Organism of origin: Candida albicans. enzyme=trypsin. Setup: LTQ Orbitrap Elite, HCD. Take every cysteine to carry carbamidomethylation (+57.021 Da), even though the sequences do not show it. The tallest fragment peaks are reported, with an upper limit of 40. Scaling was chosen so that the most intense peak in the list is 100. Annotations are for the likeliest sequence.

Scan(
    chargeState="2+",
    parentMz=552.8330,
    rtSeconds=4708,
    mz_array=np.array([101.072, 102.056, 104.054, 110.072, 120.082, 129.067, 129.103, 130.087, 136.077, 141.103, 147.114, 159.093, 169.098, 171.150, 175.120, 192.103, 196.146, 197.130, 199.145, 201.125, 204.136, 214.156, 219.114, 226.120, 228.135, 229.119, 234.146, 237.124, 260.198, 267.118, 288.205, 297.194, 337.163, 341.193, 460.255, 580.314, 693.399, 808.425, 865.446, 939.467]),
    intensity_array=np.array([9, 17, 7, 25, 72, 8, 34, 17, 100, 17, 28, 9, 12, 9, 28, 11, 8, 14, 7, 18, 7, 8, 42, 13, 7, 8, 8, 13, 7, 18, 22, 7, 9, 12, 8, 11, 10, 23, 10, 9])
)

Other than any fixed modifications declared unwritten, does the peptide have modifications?
No.

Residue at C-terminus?
K = lysine.

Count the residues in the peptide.
Residue count: 11.

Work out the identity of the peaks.
129.103: y1-H2O | 147.114: y1 | 110.072: imm H | 141.103: a2 | 130.087: y1-NH3 | 226.120: b3 | 341.193: y3 | 169.098: b2 | 204.136: y2

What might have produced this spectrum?
PAGVLNIVHGK
ID confidence: 99%

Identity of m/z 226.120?
m/z 226.120 is due to b3, that is, the first 3 residues (PAG), charge 1+.

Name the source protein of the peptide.
methylmalonate-semialdehyde dehydrogenase (CoA acylating) (ALD6, A0A1D8PM94), residues 230 to 240.

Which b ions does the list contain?
b2 and b3.

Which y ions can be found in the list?
y1, y2 and y3.